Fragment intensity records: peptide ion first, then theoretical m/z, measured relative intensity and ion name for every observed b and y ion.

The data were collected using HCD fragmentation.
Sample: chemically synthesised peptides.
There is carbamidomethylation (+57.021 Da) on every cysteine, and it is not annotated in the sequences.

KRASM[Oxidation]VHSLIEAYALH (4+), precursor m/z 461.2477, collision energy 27
156.077 100 y1
252.134 12 y4++
269.161 22 y2
287.653 4 y5++
305.161 9 b8+++
340.198 36 y3
342.855 9 b9+++
380.550 4 b10+++
413.721 10 b7++
423.564 10 b11+++
457.237 46 b8++
503.261 34 y4
513.779 72 b9++
570.321 38 b10++
574.298 30 y5
626.838 6 y11++
634.843 44 b11++
670.361 28 b12++
703.341 19 y6
816.425 6 y7

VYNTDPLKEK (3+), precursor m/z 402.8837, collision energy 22
147.113 3 y1
263.139 15 b2
276.155 3 y2
307.697 29 y5++
365.211 1 y6++
377.182 2 b3
404.250 4 y3
415.735 9 y7++
472.756 97 y8++
478.230 2 b4
517.334 3 y4
554.288 100 y9++
593.257 3 b5
614.387 29 y5
729.414 11 y6
830.462 9 y7
944.505 2 y8

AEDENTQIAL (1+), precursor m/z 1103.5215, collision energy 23
444.282 9 y4
559.199 5 b5
660.247 13 b6
788.306 39 b7
901.390 100 b8
972.427 52 b9

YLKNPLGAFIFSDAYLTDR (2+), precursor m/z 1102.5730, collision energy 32
175.119 24 y1
277.155 13 b2
290.146 3 y2
391.194 6 y3
405.250 8 b3
504.278 7 y4
519.293 70 b4
616.345 3 b5
667.341 5 y5
729.429 4 b6
738.378 50 y6
786.451 2 b7
843.430 8 y15++
853.405 7 y7
857.488 4 b8
940.437 18 y8
964.499 11 y17++
1004.556 3 b9
1021.041 2 y18++
1087.505 39 y9
1117.641 3 b10
1200.589 26 y10
1347.658 36 y11
1418.695 19 y12
1475.717 53 y13
1588.801 12 y14
1685.853 100 y15
1799.896 21 y16
1927.991 2 y17

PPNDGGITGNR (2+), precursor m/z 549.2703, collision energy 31
175.119 9 y1
195.113 3 b2
309.156 5 b3
346.183 4 y3
424.183 12 b4
447.231 10 y4
481.204 3 b5
500.744 100 y10++
560.315 2 y5
617.337 6 y6
651.310 4 b7
674.358 23 y7
752.357 3 b8
789.385 14 y8
903.428 18 y9
923.422 3 b10
1000.481 24 y10

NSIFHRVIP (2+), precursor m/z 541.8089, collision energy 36
116.071 100 y1
202.082 53 b2
315.166 23 b3
378.201 24 b6++
427.735 29 b7++
621.383 51 y5
768.452 92 y6
881.536 31 y7

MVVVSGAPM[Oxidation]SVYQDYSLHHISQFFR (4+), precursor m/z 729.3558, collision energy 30
175.119 8 y1
231.116 46 b2
330.185 27 b3
467.748 3 y7++
536.278 8 y8++
597.314 2 y4
614.297 2 y14+++
636.336 4 y10++
644.344 9 b7
684.346 18 y5
717.867 18 y11++
757.693 100 y18+++
775.381 15 y12++
781.372 2 y19+++
797.430 10 y6
829.390 2 y21+++
839.410 13 y13++
920.942 63 y14++
934.489 22 y7
970.476 13 y15++
1013.992 32 y16++
1071.548 11 y8
1087.510 9 y17++
1136.036 27 y18++
1243.582 7 y21++
1271.664 3 y10

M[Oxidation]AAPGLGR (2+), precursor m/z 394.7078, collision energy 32
175.119 4 y1
219.080 39 b2
232.140 2 y2
250.153 15 y5++
285.672 1 y6++
290.117 17 b3
345.224 2 y3
402.246 9 y4
499.299 100 y5
570.336 25 y6
641.373 12 y7